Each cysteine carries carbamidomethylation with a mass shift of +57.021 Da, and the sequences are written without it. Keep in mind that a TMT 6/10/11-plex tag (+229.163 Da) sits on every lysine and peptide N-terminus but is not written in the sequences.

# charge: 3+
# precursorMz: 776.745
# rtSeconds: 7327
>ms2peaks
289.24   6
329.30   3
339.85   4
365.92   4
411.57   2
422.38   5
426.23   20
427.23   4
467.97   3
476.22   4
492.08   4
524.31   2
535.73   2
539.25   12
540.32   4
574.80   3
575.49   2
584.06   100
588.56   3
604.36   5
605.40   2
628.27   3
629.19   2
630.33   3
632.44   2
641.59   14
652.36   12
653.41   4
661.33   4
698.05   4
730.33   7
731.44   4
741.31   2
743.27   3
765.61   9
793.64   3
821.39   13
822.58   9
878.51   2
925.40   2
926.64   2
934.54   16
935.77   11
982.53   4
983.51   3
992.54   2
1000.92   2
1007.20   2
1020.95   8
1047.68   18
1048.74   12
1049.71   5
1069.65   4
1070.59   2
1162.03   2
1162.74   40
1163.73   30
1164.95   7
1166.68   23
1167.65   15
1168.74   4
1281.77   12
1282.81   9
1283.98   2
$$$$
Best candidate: VFQGCLIDPSGCILIHGGR
Est. probability: 99%
Other possibilities: none found
PTMs: only the fixed ones; Formula: C99[13C]4H167N28[15N]O28S2; Calculated monoisotopic mass: 2327.2081 Da; Explained intensity: 79%; Neutral mass: 2327.213 Da
Matched peaks:
y3 289.24
b1 329.30
y4 426.23
y4 isotope 427.23
b2 476.22
y9^2+ 492.08
y5 539.25
y5 isotope 540.32
y11^2+ 584.06
b3 604.36
b3 isotope 605.40
y12^2+ 641.59
y6 652.36
y6 isotope 653.41
b4 661.33
y13^2+ 698.05
y7 765.61
b5 821.39
b6 934.54
y9 982.53
y9 isotope 983.51
b16^2+ 1020.95
b7 1047.68
b7 isotope 1048.74
y10 1069.65
y10 isotope 1070.59
b8 1162.74
b8 isotope 1163.73
y11 1166.68
y11 isotope 1167.65
y12 1281.77
y12 isotope 1282.81

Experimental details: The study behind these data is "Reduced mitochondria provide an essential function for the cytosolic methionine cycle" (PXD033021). Material from Paratrimastix pyriformis was analysed. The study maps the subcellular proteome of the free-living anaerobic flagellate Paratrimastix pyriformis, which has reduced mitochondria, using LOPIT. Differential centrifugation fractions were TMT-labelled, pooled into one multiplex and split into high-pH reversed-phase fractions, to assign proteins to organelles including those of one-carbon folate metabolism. Experimental condition: material: cells; tmt channels: differential centrifugation subcellular fractions (LOPIT). Digested with trypsin. These are CID spectra acquired on Orbitrap Fusion. Fragment masses are of low resolution, good to about 0.5 m/z.